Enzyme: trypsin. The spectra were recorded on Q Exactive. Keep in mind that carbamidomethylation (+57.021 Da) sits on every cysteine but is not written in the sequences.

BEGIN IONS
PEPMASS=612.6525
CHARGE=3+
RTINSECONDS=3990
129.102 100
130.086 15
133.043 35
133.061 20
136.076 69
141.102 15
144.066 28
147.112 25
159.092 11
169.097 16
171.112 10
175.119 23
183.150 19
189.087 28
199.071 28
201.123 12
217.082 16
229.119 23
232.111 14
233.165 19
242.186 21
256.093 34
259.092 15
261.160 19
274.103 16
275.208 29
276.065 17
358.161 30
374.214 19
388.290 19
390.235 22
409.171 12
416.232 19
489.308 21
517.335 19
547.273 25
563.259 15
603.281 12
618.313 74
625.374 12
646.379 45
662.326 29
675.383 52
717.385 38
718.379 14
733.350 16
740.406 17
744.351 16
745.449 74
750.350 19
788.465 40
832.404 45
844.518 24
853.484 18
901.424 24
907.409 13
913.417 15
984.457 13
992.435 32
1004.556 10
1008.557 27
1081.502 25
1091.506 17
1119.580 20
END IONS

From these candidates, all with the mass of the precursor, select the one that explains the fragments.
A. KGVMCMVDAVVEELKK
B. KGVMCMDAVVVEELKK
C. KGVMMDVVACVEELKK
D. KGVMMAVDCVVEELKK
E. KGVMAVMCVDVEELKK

Candidate D. The b and y ion matches total 10 for A, 10 for B, 9 for C, 16 for D and 10 for E.

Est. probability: 99%
Matched peaks: y1-H2O 129.102 | y1-NH3 130.086 | C(cam) immonium 133.043 | y1 147.112 | b2-NH3 169.097 | y2 275.208 | internal-VEE 358.161 | y3 388.290 | b4 416.232 | y4 517.335 | b5 547.273 | b6 618.313 | y5 646.379 | b7 717.385 | y6 745.449 | b8 832.404 | y7 844.518 | b9 992.435 | y8 1004.556 | b10 1091.506 | y9 1119.580